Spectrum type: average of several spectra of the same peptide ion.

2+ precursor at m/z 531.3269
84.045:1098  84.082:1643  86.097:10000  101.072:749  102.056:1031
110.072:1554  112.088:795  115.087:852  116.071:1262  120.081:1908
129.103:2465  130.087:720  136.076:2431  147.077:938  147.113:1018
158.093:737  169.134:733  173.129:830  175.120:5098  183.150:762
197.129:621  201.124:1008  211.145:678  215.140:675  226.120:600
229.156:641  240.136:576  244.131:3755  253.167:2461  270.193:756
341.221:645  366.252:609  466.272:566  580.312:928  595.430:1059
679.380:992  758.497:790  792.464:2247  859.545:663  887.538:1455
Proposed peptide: LRLVIYER, 99%
PTMs: none
Chemical formula: C49H84N14O12
Monoisotopic mass: 1060.6393 Da
Intensity explained: 58%
Backbone bonds with an ion: 6 of 7
Stretches of unproven order: L1-R2
Peak annotations: 175.120 is y1, 580.312 is y4, 679.380 is y5, 792.464 is y6, 270.193 is b2, 595.430 is b5, 758.497 is b6, 887.538 is b7, 158.093 is y1-17, 466.272 is y7-17(2+), 253.167 is b2-17, 366.252 is b3-17, 859.545 is a7, 84.045 is immonium E-18, 86.097 is immonium L/I, 102.056 is immonium E, 112.088 is immonium R-17, 136.076 is immonium Y

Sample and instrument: In terms of species, the sample is from Escherichia coli. Spectra were acquired by HCD fragmentation.